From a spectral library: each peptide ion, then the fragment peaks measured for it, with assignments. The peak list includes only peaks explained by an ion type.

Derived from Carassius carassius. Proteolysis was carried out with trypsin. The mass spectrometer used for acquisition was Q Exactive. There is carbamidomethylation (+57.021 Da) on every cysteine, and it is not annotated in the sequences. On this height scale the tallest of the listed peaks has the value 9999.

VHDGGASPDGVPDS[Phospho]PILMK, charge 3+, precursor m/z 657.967
183.1496|168 internal PI-CO
211.1443|189 internal PI
213.0863|936 internal PD
230.0755|134 internal DGG
237.1347|228 b2
270.1082|968 internal PDG
278.1541|251 y2
352.1612|138 b3
380.0869|606 internal PDS[Phospho]
391.2369|375 y3
441.7396|669 y8-H3PO4++
509.2458|183 a6
537.2423|630 b6
590.2249|388 internal PDS[Phospho]PI
601.3748|1462 y5
606.2632|1482 b7-H2O
624.2736|1871 b7
670.3945|1526 y6-H3PO4
768.3743|384 y6
882.4768|2866 y8-H3PO4
893.3717|4423 b10
980.4528|9999 y8
992.4384|2422 b11
How sure: 0.99